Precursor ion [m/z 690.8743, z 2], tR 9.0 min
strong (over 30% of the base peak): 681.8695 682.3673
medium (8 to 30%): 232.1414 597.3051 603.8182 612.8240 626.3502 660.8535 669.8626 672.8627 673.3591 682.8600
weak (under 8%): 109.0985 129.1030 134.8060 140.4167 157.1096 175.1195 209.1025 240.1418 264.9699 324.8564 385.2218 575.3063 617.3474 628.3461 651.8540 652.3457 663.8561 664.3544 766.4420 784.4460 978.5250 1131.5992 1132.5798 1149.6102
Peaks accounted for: 175.1195 -> y1 | 232.1414 -> y2 | 628.3461 -> y6 | 784.4460 -> y7 | 626.3502 -> y11++ | 385.2218 -> b3 | 597.3051 -> b5 | 1149.6102 -> b10 | 575.3063 -> b10++ | 603.8182 -> b11++ | 157.1096 -> y1-H2O | 766.4420 -> y7-H2O | 978.5250 -> y9-H2O | 617.3474 -> y11-H2O++ | 1131.5992 -> b10-H2O | 1132.5798 -> b10-NH3 | 681.8695 -> p-H2O++ | 682.3673 -> p-NH3++
Putative peptide: EVRPDRLAPDGR
Confidence in the match: confident
Could also be: none in contention
Modified residues: none | Molecular formula: C57H97N21O19 | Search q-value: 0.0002 | Protein: Leucine--tRNA ligase (leuS, A0A8S0VVF4)

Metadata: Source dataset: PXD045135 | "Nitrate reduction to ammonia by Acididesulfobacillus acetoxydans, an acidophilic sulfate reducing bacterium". Biological source: Acididesulfobacillus acetoxydans. Digestion of the proteins employed trypsin. MS2 spectra: HCD, acquired on Orbitrap Exploris 480.